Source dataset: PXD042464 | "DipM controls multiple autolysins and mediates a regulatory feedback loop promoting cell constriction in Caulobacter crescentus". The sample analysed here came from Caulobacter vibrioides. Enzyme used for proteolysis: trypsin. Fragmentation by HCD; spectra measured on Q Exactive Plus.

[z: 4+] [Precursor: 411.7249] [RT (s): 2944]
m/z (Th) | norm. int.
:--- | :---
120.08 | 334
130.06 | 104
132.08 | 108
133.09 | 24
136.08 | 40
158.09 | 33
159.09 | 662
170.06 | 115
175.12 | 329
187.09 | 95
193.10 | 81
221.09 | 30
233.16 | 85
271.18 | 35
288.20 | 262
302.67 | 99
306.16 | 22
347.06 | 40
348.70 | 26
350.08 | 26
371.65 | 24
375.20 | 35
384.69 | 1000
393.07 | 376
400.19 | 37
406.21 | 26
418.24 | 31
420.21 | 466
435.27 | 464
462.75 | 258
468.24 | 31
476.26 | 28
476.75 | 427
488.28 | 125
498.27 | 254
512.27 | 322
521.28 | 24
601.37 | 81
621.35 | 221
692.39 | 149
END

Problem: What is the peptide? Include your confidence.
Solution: RQDRPDAIAWFLR, 99%

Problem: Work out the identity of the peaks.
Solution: 120.08 is imm F; 158.09 is y1-NH3; 159.09 is imm W; 175.12 is y1; 271.18 is y2-NH3; 288.20 is y2; 302.67 is y4-NH3++; 384.69 is b6++; 400.19 is b3; 418.24 is y3-NH3; 420.21 is b7++; 435.27 is y3; 468.24 is b8-NH3++; 476.75 is b8++; 512.27 is b9++; 621.35 is y4; 692.39 is y5

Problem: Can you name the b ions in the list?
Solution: b3, b6, b7, b8 and b9.

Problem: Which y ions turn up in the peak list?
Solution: y1, y2, y3, y4 and y5.